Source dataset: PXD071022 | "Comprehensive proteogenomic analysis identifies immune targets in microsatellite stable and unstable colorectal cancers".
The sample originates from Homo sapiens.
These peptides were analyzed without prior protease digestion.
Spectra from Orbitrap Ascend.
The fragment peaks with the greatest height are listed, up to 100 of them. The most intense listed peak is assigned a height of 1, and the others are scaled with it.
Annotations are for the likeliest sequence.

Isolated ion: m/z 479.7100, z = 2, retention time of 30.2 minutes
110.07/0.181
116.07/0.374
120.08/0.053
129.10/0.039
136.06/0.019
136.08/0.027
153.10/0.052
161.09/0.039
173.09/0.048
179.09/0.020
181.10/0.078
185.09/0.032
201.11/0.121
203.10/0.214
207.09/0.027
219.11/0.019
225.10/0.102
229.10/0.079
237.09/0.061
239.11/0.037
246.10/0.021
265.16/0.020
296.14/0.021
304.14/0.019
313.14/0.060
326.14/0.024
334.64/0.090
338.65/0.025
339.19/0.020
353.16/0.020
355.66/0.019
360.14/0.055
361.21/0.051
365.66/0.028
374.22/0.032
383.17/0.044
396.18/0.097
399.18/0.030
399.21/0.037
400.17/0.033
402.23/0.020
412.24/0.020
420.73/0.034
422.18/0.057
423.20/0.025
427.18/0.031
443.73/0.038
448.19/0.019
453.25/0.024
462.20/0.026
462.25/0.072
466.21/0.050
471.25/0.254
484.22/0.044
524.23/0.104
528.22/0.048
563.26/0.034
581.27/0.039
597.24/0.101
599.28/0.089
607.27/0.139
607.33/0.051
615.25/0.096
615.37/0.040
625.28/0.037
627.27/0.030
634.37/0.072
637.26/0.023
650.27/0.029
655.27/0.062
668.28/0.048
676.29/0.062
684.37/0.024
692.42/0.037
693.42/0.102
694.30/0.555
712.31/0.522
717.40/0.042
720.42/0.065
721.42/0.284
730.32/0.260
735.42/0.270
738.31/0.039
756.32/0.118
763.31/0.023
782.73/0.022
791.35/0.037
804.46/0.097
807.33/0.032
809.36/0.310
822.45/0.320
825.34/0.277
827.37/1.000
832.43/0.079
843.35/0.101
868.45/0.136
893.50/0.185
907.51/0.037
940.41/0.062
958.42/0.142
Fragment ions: 116.07: y1 +P | 203.10: y2 +S | 599.28: y6 | 730.32: y7 +M | 365.66: y7^2+ | 827.37: y8 +P | 229.10: b2 +MP | 360.14: b3 +M | 655.27: b6 +GTH | 756.32: b7 +T | 843.35: b8 +S | 422.18: b8^2+ | 185.09: y2-18 | 423.20: y4-18 | 581.27: y6-18 | 712.31: y7-18 | 809.36: y8-18 | 637.26: b6-18 | 738.31: b7-18 | 825.34: b8-18 | 201.11: a2 | 627.27: a6 | 958.42: precursor | 239.11: int TH | 296.14: int GTH | 326.14: int HTS | 427.18: int MGTH | 524.23: int PMGTH | 625.28: int PMGTHT | 110.07: Imm-H
ID: MPMGTHTSP - 99%
Share of listed intensity explained: 47%; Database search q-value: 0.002; Neutral mass: 957.405 Da